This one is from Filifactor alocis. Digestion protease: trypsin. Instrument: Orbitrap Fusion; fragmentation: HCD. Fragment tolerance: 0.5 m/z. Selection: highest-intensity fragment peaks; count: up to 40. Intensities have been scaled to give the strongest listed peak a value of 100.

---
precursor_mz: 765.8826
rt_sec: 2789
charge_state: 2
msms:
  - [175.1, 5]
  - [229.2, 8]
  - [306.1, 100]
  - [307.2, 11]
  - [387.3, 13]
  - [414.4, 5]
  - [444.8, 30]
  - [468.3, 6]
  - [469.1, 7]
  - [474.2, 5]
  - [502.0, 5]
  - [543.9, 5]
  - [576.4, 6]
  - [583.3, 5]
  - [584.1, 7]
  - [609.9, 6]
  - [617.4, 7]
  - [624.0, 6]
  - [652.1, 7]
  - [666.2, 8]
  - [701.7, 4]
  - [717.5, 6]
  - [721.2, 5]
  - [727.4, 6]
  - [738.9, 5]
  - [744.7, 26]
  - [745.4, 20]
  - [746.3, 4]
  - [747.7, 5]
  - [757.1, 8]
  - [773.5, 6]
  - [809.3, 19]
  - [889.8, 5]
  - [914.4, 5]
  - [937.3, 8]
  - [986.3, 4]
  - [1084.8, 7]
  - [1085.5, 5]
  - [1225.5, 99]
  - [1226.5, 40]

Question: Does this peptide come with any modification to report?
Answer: No modifications to list.

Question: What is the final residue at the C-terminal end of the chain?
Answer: Arginine, i.e. R.

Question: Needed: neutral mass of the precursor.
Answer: Evaluating 2 × (m/z − 1.00728) gives 1529.751 Da.

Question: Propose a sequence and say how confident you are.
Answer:
* VETVVDDRPVDMR (confidence 99%)

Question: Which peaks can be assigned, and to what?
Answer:
* 175.1 = y_1
* 229.2 = b_2
* 306.1 = y_2
* 387.3 = y_6++
* 444.8 = y_7++
* 617.4 = y_5
* 757.1 = precursor-H2O++
* 773.5 = y_6
* 914.4 = b_8
* 1085.5 = y_9-NH3
* 1225.5 = b_11
* 1226.5 = b_11 isotope

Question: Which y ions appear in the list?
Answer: y1, y2, y5, y6 and y7.

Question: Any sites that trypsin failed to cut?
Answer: It has none.

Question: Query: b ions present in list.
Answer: b2, b8 and b11.

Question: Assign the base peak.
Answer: That peak, m/z 306.1, is y_2: the last 2 residues (MR), charge 1+.